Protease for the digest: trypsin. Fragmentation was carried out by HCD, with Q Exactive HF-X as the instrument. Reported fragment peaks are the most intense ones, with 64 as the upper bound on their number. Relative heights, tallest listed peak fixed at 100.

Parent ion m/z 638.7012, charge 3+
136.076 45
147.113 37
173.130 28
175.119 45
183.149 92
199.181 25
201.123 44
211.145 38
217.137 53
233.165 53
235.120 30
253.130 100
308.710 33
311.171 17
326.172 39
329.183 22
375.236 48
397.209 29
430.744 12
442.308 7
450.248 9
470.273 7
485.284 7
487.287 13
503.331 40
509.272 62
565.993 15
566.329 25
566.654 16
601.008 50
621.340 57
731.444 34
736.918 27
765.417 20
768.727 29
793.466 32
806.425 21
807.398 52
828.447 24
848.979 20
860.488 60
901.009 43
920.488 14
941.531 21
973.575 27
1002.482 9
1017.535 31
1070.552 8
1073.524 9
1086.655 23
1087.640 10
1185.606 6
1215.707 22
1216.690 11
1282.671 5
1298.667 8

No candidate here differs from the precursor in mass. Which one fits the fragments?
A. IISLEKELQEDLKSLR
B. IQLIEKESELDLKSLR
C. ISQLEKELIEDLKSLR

C. Matching b and y ions: 9 for A, 11 for B and 18 for C.

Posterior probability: 99%
Peak identities:
* 173.130 = a2+
* 175.119 = y1+
* 201.123 = b2+
* 308.710 = y5++
* 311.171 = b3-H2O+
* 329.183 = b3+
* 375.236 = y3+
* 430.744 = y7++
* 487.287 = y8++
* 503.331 = y4+
* 601.008 = y15+++
* 731.444 = y6+
* 736.918 = y12++
* 793.466 = y13++
* 828.447 = b7+
* 848.979 = y14-NH3++
* 860.488 = y7+
* 901.009 = y15++
* 941.531 = b8+
* 973.575 = y8+
* 1086.655 = y9+
* 1215.707 = y10+
Probably co-isolated: LFPIDAPSALPH (2+), giving y2+ 253.130, y6+ 621.340, y8+ 807.398, y9+ 920.488, y10+ 1017.535